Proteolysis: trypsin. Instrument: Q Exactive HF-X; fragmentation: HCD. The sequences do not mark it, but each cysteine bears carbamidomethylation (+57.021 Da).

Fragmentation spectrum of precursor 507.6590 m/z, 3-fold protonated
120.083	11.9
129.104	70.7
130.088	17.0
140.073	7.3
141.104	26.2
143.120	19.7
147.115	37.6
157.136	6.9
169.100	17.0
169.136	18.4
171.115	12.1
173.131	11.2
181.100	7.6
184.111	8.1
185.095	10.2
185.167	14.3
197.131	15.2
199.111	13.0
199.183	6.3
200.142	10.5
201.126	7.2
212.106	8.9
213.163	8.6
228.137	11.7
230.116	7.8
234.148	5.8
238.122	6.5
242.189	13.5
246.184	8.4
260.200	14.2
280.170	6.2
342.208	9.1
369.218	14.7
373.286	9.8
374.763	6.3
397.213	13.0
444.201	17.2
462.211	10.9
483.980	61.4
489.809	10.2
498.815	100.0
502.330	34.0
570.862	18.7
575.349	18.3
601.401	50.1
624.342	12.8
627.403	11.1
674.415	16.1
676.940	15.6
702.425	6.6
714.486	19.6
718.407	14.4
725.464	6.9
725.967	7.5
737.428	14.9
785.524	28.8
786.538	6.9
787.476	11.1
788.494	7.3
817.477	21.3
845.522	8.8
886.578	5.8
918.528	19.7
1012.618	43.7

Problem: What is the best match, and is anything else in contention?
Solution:
1) APVIKPGALVSEIVK [99%]

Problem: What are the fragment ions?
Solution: [(129.104, "y1-H2O"), (130.088, "y1-NH3"), (141.104, "a2"), (147.115, "y1"), (169.100, "b2"), (246.184, "y2"), (342.208, "EIV internal"), (483.980, "y14^3"), (570.862, "y11^2"), (575.349, "y5"), (627.403, "y12^2"), (674.415, "y6"), (676.940, "y13^2"), (725.464, "y14^2"), (725.967, "y14^2 M+1"), (1012.618, "y10")]
Probable second peptide in the scan: QTALVELLK, charge 2, m/z 507.82; its peaks: b2 230.116, y2 260.200, y3 373.286, y4 502.330, y5 601.401, y6 714.486, y7 785.524, y8 886.578